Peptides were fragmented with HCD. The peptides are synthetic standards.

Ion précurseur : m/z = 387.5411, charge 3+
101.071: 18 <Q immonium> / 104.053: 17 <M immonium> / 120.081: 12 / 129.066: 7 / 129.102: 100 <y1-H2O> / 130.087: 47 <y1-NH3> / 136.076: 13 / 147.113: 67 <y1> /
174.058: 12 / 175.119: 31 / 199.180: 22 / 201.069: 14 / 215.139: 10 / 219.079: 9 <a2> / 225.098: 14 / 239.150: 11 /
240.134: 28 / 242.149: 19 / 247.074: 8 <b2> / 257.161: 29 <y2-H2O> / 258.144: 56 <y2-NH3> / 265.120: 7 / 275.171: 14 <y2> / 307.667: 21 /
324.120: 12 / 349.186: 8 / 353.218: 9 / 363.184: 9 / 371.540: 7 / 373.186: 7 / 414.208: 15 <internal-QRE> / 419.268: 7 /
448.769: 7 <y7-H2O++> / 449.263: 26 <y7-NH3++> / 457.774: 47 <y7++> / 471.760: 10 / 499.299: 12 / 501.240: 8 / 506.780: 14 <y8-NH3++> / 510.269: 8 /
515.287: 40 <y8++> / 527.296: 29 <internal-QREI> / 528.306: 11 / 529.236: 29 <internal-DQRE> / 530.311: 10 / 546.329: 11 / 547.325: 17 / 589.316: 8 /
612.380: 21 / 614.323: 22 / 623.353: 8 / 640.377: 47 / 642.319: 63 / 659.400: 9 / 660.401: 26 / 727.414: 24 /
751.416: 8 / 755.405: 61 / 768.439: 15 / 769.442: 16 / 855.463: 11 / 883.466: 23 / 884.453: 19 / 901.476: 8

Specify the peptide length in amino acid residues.
9 amino acid residues.

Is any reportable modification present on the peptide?
No, none to report.

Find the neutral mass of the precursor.
1159.601 Da, the result of (m/z minus 1.00728) times 3.

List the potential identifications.
1) MDQREILQK, probability 0.99

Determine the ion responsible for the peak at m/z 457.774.
m/z 457.774 is y7++: the last 7 residues (QREILQK), charge 2+.

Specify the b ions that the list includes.
b2.

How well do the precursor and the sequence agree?
Taking 387.5413 as the calculated m/z, the error equals -0.4 ppm.

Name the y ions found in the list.
y1, y2, y7 and y8.